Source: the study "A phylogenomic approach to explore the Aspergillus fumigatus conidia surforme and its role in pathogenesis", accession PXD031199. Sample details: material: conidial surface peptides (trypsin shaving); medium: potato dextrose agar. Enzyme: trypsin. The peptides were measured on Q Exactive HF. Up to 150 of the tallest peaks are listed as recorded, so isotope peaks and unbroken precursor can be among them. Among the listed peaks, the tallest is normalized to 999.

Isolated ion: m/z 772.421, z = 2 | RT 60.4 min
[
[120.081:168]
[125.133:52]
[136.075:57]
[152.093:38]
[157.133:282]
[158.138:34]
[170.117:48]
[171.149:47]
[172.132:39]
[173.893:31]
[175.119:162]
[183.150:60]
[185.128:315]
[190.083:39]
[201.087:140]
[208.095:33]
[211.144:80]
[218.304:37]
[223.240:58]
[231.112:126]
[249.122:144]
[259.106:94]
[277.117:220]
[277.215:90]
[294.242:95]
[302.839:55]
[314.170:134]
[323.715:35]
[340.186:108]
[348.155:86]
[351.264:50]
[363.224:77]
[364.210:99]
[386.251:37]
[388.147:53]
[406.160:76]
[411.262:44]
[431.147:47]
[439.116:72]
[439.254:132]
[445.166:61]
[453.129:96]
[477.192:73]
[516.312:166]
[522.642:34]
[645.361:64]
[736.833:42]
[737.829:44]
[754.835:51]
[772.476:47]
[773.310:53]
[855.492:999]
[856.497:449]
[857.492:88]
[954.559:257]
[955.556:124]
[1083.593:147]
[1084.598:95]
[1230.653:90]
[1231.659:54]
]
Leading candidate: LAEFEVPLEVLER
Match confidence: high
PTMs: none
Molecular formula: C71H114N16O22
Calculated monoisotopic mass: 1542.8294 Da
Share of listed intensity explained: 71%
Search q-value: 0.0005
Observed mass: 1542.827 Da
Residues whose order the peaks leave open: L1-A2, P7-L8, V10-E12
Annotation:
175.119: y1
516.312: y4
645.361: y5
855.492: y7
954.559: y8
1083.593: y9
1230.653: y10
185.128: b2
314.170: b3
157.133: a2
183.150: internal PL-CO
201.087: internal AE
211.144: internal PL
249.122: internal EF-CO
259.106: internal EF-H2O
277.117: internal EF
340.186: internal PLE
348.155: internal AEF
388.147: internal EFE-H2O
406.160: internal EFE
439.254: internal EVPL
120.081: imm F
158.138: a2 isotope
856.497: y7 isotope
955.556: y8 isotope
1084.598: y9 isotope
1231.659: y10 isotope